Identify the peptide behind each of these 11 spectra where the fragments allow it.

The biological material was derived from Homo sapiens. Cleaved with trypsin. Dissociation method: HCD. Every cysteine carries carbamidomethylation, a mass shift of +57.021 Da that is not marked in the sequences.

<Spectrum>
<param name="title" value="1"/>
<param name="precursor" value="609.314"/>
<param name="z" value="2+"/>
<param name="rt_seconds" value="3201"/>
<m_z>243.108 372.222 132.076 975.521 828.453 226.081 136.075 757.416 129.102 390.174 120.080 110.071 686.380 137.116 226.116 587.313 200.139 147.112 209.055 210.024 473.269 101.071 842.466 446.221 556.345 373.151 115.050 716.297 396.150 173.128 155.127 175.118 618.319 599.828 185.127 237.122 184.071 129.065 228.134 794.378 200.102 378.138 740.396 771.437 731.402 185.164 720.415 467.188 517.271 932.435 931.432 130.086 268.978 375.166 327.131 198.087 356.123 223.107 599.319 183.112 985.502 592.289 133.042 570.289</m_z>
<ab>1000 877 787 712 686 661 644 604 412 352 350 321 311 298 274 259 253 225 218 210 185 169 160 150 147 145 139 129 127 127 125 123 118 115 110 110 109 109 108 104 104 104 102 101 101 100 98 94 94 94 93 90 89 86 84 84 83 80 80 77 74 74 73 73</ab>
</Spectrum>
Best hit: NQFAAVNTPQK
Certainty: 99%
Chemical formula: C53H84N16O17
Monoisotopic mass: 1216.6200 Da
Cleavages seen: 8 of 10
Taxon: Homo sapiens
Fragment annotation: imm(Q) = 101.071; imm(F) = 120.080; y1-H2O = 129.102; y1-NH3 = 130.086; y1 = 147.112; b2-NH3 = 226.081; int(PQ) = 226.116; b2 = 243.108; y3 = 372.222; b3-NH3 = 373.151; b3 = 390.174; y4 = 473.269; y5-NH3 = 570.289; y5 = 587.313; y6 = 686.380; y7-NH3 = 740.396; y7 = 757.416; y8 = 828.453; y9 = 975.521

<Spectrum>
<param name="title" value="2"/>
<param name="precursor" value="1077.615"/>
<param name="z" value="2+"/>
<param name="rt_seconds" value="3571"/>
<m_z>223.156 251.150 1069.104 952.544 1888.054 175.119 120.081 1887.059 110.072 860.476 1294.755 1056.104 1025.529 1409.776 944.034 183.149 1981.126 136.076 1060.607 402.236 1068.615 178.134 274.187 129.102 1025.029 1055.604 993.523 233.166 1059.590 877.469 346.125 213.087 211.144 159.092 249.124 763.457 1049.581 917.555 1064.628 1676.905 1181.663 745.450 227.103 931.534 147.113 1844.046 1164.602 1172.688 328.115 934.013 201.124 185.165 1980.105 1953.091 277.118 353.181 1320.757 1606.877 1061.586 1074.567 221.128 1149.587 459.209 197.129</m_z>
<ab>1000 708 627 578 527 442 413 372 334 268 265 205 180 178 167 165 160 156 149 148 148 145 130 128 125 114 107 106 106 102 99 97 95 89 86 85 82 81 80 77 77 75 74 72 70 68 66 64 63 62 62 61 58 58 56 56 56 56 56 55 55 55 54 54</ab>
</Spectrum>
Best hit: HIPIAGRDITYFIQQLLR
Certainty: 90%
Chemical formula: C100H160N28O25
Monoisotopic mass: 2153.2109 Da
Cleavages seen: 8 of 17
Fragment annotation: imm(H) = 110.072; imm(F) = 120.081; imm(Y) = 136.076; y1 = 175.119; int(IP-CO) = 183.149; int(IP) = 211.144; a2 = 223.156; b2 = 251.150; b7 = 745.450; b8 = 860.476; b15^2 = 877.469; y7 = 917.555; b16^2 = 934.013; y16-NH3^2 = 944.034; y16^2 = 952.544; prec-H2O^2 = 1068.615; prec-NH3^2 = 1069.104; y9 = 1181.663; y10 = 1294.755; y11 = 1409.776; y14-NH3 = 1676.905; y16-NH3 = 1887.059; y16-NH3 M+1 = 1888.054; b17 = 1980.105

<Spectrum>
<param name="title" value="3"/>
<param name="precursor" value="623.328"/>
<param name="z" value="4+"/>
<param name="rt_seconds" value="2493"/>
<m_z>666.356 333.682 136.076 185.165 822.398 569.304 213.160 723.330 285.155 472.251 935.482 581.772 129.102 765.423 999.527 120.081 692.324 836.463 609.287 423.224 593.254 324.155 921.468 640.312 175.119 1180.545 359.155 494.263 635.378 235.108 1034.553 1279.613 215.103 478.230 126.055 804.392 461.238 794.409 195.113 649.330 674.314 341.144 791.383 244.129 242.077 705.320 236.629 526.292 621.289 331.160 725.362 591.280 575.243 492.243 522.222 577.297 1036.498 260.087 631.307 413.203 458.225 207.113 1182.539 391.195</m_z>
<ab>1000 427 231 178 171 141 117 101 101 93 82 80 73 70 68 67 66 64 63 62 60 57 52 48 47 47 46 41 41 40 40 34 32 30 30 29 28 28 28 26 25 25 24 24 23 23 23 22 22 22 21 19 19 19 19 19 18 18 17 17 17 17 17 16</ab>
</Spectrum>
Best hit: VLPPEVADGGVVDSGVYAVPPPAER
Certainty: 90%
Chemical formula: C112H176N28O36
Monoisotopic mass: 2489.2802 Da
Cleavages seen: 11 of 24
Taxon: Homo sapiens
Fragment annotation: imm(Y) = 136.076; y1 = 175.119; a2 = 185.165; int(PP) = 195.113; int(YA-CO) = 207.113; b2 = 213.160; int(VD) = 215.103; int(YA) = 235.108; y4^2 = 236.629; int(DSG-H2O) = 242.077; int(SGV) = 244.129; int(DSG) = 260.087; y5^2 = 285.155; int(PPE) = 324.155; y6^2 = 333.682; int(VDSG) = 359.155; int(GVYA) = 391.195; int(PPEV) = 423.224; y4 = 472.251; int(PPPAE) = 492.243; int(PPEVA) = 494.263; y5 = 569.304; int(PPEVAD) = 609.287; b6 = 635.378; y6-NH3 = 649.330; y6 = 666.356; y7 = 765.423; y8 = 836.463; b10 = 935.482; y9 = 999.527; b11 = 1034.553

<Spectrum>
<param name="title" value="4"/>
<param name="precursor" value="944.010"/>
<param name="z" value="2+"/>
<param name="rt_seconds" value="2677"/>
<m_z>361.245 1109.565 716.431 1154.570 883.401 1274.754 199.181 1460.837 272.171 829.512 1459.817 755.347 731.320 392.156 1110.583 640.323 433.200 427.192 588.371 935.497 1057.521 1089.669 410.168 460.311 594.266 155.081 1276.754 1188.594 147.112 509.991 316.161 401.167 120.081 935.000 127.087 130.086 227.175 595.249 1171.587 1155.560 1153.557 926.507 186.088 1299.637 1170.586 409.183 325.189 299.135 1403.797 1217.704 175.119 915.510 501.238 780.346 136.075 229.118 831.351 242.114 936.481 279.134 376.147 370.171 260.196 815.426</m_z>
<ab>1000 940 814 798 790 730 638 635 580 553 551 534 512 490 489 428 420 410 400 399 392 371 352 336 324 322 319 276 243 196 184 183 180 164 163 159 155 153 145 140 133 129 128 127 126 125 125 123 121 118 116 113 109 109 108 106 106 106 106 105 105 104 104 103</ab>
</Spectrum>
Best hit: GPSGQGQGQFLIQQVTLK via the M+1 peak
Certainty: 90%
Chemical formula: C83H136N24O26
Monoisotopic mass: 1885.0058 Da
Cleavages seen: 14 of 17
Taxon: Homo sapiens
Fragment annotation: imm(F) = 120.081; a2 = 127.087; y1-NH3 = 130.086; y1 = 147.112; b2 = 155.081; int(GQ) = 186.088; int(LI-CO) = 199.181; int(LI) = 227.175; b3 = 242.114; y2 = 260.196; b4 = 299.135; y3 = 361.245; int(PSGQ) = 370.171; b5-H2O = 409.183; b5-NH3 = 410.168; b5 = 427.192; y4 = 460.311; y5 = 588.371; b7-H2O = 594.266; b7-NH3 = 595.249; y6 = 716.431; y7 = 829.512; prec-NH3^2 = 935.000; prec-NH3^2 M+1 = 935.497; b11 = 1057.521; y9 = 1089.669; b12-NH3 = 1153.557; b12-NH3 M+1 = 1154.570; b12 = 1170.586; b12 M+1 = 1171.587; y10 = 1217.704; y11 = 1274.754; y13 = 1459.817

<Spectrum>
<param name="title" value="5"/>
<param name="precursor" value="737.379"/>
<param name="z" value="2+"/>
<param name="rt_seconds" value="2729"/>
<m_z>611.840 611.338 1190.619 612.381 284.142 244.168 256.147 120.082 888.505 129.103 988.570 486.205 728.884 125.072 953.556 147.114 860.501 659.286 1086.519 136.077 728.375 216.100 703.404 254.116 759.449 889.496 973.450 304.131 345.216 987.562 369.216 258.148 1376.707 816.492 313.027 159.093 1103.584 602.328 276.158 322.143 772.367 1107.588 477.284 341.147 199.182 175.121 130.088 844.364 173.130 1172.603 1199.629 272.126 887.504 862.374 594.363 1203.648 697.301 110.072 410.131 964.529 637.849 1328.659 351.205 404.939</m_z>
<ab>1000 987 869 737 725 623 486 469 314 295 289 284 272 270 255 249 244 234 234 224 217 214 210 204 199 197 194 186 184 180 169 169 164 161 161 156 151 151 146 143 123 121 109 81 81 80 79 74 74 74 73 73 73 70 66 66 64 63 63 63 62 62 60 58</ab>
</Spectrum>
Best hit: PWSN[Deamidated]QTFPGLTPK
Certainty: 99%
Chemical formula: C69H100N16O20
Monoisotopic mass: 1472.7300 Da
Cleavages seen: 10 of 12
Taxon: Homo sapiens
Fragment annotation: imm(F) = 120.082; y1-H2O = 129.103; y1-NH3 = 130.088; y1 = 147.114; imm(W) = 159.093; y2 = 244.168; a2 = 256.147; b2 = 284.142; y3 = 345.216; int(PGLT) = 369.216; b4 = 486.205; y6-H2O = 594.363; y6 = 612.381; b6-H2O = 697.301; prec-H2O^2 = 728.375; y7 = 759.449; b7-H2O = 844.364; y8 = 860.501; b7 = 862.374; y9 = 988.570; y10 = 1103.584; y11-H2O = 1172.603; y11 = 1190.619; y12 = 1376.707

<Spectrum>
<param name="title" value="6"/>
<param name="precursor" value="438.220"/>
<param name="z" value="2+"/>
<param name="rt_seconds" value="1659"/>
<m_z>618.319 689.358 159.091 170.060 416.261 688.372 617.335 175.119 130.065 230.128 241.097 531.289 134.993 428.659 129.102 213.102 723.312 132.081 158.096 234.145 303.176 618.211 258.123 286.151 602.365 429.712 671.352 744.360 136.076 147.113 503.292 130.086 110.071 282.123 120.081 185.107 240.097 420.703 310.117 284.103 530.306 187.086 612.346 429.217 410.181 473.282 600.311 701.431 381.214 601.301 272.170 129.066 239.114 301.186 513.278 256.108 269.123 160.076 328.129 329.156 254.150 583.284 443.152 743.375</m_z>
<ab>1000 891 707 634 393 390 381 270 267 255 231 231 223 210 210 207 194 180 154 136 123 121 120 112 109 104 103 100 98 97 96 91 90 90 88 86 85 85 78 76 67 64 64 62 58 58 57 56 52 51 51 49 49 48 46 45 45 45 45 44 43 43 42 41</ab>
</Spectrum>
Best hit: WASN[Deamidated]LQR
Certainty: 99%
Chemical formula: C38H58N12O12
Monoisotopic mass: 874.4297 Da
Cleavages seen: 6 of 6
Taxon: Homo sapiens
Fragment annotation: imm(W) = 159.091; y1 = 175.119; a2 = 230.128; b2 = 258.123; y2-NH3 = 286.151; y2 = 303.176; y3 = 416.261; prec-H2O^2 = 429.217; prec-NH3^2 = 429.712; b4-NH3 = 443.152; y4-H2O = 513.278; y4 = 531.289; y5-H2O = 600.311; y5 = 618.319; y6-H2O = 671.352; y6 = 689.358

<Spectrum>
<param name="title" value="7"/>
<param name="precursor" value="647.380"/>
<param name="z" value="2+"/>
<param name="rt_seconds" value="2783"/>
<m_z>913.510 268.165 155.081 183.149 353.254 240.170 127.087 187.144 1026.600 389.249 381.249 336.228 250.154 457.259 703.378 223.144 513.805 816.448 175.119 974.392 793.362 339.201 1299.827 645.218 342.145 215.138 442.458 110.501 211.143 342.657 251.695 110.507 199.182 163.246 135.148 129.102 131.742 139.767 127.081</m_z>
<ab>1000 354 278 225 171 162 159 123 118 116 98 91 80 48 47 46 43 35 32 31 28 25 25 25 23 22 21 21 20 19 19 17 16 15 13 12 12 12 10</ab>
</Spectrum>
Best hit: GPILPLQAN[Deamidated]LTR
Certainty: 65%
Other possibilities: GPILPLQ[Deamidated]ANLTR (30%)
The peaks do not settle the modification site.
Taxon: Homo sapiens
Fragment annotation (first sequence): a2 = 127.087; b2 = 155.081; y1 = 175.119; int(PI-CO) = 183.149; int(LT-CO) = 187.144; int(PI) = 211.143; int(LT) = 215.138; a3 = 240.170; b3-H2O = 250.154; b3 = 268.165; int(PLQ) = 339.201; a4 = 353.254; b4 = 381.249; y3 = 389.249; y8^2 = 457.259; y9^2 = 513.805; y6 = 703.378; y7 = 816.448; y8 = 913.510; y9 = 1026.600

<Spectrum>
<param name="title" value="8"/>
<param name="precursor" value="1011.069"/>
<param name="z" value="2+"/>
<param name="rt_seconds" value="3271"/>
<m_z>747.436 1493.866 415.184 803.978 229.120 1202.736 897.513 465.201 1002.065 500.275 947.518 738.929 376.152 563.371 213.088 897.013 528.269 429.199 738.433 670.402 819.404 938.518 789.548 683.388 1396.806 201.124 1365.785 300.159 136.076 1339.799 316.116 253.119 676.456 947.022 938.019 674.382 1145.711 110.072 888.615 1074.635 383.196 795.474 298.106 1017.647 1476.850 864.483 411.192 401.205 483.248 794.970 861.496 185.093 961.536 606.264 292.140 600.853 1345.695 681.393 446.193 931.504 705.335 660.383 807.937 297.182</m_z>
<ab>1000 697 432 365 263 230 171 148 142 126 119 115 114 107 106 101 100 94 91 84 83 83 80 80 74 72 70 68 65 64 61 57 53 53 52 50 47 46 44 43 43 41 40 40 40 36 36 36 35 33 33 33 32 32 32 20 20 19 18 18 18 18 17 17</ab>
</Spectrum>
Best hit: VEADIPGHGQEVLIRLFK
Certainty: 99%
Chemical formula: C92H149N25O26
Monoisotopic mass: 2020.1106 Da
Cleavages seen: 17 of 17
Taxon: Homo sapiens
Fragment annotation: imm(H) = 110.072; a2 = 201.124; b2 = 229.120; int(PGH) = 292.140; int(EAD-H2O) = 298.106; b3 = 300.159; int(EAD) = 316.116; int(DIPG) = 383.196; b4 = 415.184; int(EADI) = 429.199; a5 = 500.275; b5 = 528.269; y4 = 563.371; int(PGHGQE) = 606.264; y11^2 = 670.402; y5 = 676.456; y13-H2O^2 = 738.433; y13-NH3^2 = 738.929; y13^2 = 747.436; y6 = 789.548; y14-H2O^2 = 794.970; y14-NH3^2 = 795.474; y14^2 = 803.978; b15^2 = 807.937; b8 = 819.404; y15^2 = 861.496; b16^2 = 864.483; y7 = 888.615; y16^2 = 897.013; y16^2 M+1 = 897.513; b17^2 = 938.019; b17^2 M+1 = 938.518; y17^2 = 961.536; prec-H2O^2 = 1002.065; y8 = 1017.647; y9 = 1145.711; y10 = 1202.736; y11 = 1339.799; b13 = 1345.695; y12 = 1396.806; y13-NH3 = 1476.850; y13 = 1493.866

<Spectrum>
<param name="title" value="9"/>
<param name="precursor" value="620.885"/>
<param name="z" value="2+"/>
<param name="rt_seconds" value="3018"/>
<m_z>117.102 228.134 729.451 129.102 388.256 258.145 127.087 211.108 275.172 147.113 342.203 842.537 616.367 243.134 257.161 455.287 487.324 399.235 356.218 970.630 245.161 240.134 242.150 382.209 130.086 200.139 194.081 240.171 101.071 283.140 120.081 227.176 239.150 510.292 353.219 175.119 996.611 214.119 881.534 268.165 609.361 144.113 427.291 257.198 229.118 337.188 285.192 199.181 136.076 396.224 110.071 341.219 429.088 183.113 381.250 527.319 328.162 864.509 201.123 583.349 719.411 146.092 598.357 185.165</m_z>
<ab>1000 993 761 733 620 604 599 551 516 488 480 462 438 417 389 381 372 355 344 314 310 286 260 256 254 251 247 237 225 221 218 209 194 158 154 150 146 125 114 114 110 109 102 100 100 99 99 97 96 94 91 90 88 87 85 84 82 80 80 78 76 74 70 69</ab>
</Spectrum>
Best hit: [Carbamyl]-VQKILEVLQK
Certainty: 98%
Chemical formula: C56H101N15O16
Monoisotopic mass: 1239.7551 Da
Cleavages seen: 8 of 9
Taxon: Homo sapiens
Fragment annotation: imm(Q) = 101.071; y1-H2O = 129.102; y1-NH3 = 130.086; y1 = 147.113; y2-H2O = 257.161; y2-NH3 = 258.145; y2 = 275.172; int(VLQ) = 341.219; int(LEV) = 342.203; int(ILE) = 356.218; b3-NH3 = 382.209; y3 = 388.256; b3 = 399.235; int(ILEV) = 455.287; y4 = 487.324; y5-H2O = 598.357; y5 = 616.367; y6 = 729.451; y7 = 842.537; y8 = 970.630

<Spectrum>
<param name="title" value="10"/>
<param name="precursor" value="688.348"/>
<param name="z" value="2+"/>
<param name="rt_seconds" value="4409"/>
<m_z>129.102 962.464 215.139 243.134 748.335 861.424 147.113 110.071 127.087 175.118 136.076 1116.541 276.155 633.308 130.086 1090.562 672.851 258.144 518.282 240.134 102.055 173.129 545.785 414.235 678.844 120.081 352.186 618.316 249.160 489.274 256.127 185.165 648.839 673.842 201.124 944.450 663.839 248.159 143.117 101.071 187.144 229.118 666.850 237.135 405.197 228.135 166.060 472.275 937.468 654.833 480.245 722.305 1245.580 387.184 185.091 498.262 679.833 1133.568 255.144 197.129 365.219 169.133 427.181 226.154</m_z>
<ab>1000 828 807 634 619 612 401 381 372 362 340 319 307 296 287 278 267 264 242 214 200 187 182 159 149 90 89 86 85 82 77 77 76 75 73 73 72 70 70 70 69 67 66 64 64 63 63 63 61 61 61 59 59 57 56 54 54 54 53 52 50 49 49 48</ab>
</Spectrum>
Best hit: [Carbamyl]-LEKTIDDLEEK
Certainty: 98%
Chemical formula: C58H98N14O24
Monoisotopic mass: 1374.6878 Da
Cleavages seen: 9 of 10
Taxon: Homo sapiens
Fragment annotation: imm(E) = 102.055; a1 = 129.102; y1-NH3 = 130.086; y1 = 147.113; int(TI-CO) = 187.144; int(TI-H2O) = 197.129; int(ID-CO) = 201.124; int(TI) = 215.139; int(ID) = 229.118; int(LE) = 243.134; a2 = 258.144; y2 = 276.155; y3-H2O = 387.184; y3 = 405.197; b3 = 414.235; int(EKTI) = 472.275; y4 = 518.282; y9^2 = 545.785; y5 = 633.308; prec-NH3^2 = 679.833; y6 = 748.335; y7 = 861.424; y8-H2O = 944.450; y8 = 962.464; y9 = 1090.562

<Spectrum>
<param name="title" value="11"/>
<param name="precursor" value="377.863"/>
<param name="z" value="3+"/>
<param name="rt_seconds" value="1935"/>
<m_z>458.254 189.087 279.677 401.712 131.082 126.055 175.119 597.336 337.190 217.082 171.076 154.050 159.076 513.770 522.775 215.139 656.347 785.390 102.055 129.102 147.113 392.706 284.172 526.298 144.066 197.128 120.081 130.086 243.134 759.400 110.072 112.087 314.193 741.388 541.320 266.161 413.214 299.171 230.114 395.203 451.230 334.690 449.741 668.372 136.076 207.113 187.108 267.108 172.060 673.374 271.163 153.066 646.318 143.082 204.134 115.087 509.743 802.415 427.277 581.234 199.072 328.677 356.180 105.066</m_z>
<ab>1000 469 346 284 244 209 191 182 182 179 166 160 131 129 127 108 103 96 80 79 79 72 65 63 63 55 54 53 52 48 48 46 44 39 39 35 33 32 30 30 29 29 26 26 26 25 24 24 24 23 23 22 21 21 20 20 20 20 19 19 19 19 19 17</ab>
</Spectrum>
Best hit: SELEDNIRR
Certainty: 99%
Chemical formula: C45H78N16O18
Monoisotopic mass: 1130.5680 Da
Cleavages seen: 6 of 8
Taxon: Homo sapiens
Fragment annotation: imm(E) = 102.055; imm(R-NH3) = 112.087; y1 = 175.119; a2 = 189.087; b2-H2O = 199.072; int(EL-CO) = 215.139; b2 = 217.082; int(EL) = 243.134; y4-NH3^2 = 271.163; y4^2 = 279.677; y2-NH3 = 314.193; y5-NH3^2 = 328.677; y5^2 = 337.190; y6-H2O^2 = 392.706; y6^2 = 401.712; y3-NH3 = 427.277; y7-NH3^2 = 449.741; y7^2 = 458.254; y8-H2O^2 = 513.770; y8^2 = 522.775; y4-NH3 = 541.320; y5-NH3 = 656.347; y5 = 673.374; y6-NH3 = 785.390; y6 = 802.415